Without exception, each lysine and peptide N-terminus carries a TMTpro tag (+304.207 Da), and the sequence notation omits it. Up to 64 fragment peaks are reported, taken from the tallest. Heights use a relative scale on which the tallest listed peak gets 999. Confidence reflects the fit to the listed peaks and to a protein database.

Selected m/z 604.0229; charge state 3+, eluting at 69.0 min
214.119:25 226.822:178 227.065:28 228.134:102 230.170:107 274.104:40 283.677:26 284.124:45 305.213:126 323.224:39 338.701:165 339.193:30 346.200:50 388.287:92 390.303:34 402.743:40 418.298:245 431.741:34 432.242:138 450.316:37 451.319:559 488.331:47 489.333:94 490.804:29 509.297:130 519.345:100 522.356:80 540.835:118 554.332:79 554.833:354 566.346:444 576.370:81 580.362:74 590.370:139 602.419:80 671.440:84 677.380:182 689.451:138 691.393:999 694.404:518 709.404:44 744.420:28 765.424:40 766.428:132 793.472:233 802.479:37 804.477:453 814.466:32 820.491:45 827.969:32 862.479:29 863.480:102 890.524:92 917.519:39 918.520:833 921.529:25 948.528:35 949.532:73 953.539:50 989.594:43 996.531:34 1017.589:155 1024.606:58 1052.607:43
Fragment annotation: int. NV 214.119, int. LN 228.134, int. TGD 274.104, y2^2 283.677, intact tag 305.213, y3-H2O^2 338.701, y3-NH3^2 339.193, a1 390.303, b1 418.298, y1 451.319, b2 519.345, y2 566.346, b3 576.370, y3-NH3 677.380, b4 691.393, y3 694.404, y4 793.472, b5 804.477, a6 890.524, b6 918.520, a7 989.594, b7 1017.589
Peptide: LTGDLNVVQDK
Probability correct: 0.99
Calculated mass: 1809.0493 Da
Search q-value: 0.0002
Measured neutral mass: 1809.047 Da
Probably co-isolated: LAISMEPGEEK (3+), giving b2 489.333, y2 580.362, b3 602.419, b4 689.451, y3 709.404, y4 766.428, b5 820.491, y5 863.480, b6 949.532

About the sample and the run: The proteins were cleaved with trypsin. MS/MS acquired on Orbitrap Fusion Lumos.